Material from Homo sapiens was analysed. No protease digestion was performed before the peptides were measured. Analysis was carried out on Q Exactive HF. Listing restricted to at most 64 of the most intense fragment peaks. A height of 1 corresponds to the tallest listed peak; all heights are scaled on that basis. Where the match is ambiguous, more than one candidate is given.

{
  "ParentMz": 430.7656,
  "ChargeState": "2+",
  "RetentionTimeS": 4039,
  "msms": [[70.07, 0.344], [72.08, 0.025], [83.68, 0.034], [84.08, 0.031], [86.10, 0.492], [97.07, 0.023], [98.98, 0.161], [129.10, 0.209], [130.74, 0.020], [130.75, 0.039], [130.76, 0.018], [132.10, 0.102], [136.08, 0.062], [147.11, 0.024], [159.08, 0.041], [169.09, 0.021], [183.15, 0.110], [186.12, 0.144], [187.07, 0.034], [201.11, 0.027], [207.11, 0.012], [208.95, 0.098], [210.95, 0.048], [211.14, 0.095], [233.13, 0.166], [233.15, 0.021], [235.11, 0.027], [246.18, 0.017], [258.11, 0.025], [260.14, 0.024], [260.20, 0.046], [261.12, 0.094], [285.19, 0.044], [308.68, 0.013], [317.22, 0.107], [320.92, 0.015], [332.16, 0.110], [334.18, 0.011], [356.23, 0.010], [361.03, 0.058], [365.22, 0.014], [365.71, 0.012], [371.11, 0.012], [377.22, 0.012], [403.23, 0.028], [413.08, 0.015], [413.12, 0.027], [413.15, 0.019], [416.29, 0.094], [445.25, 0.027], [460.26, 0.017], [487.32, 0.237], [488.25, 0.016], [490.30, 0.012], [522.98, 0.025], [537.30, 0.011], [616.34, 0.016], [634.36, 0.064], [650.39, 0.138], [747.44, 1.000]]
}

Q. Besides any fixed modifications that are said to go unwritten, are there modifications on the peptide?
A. No modifications to list.

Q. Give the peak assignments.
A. {"y1 +L": 132.10, "y2 +K": 260.20, "y3 +G": 317.22, "y4 +V": 416.29, "y5 +A": 487.32, "y6 +Y": 650.39, "y7 +P": 747.44, "b2 +LP": 211.14, "b4 +YA": 445.25, "b7(2+) +VGK": 365.22, "y7-17(2+)": 365.71, "a2": 183.15, "GK internal": 186.12, "YA-28 internal": 207.11, "PY-28 internal": 233.13, "YA internal": 235.11, "PY internal": 261.12, "VGK internal": 285.19, "PYA internal": 332.16, "YAV internal": 334.18, "AVGK internal": 356.23, "PYAVG internal": 488.25, "PYAVGK internal": 616.34, "imm P": 70.07, "imm V": 72.08, "imm K-17": 84.08, "imm L/I": 86.10, "imm Y": 136.08}

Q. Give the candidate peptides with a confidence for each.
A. LPYAVGKL
Conf.: 0.99
Runners-up: none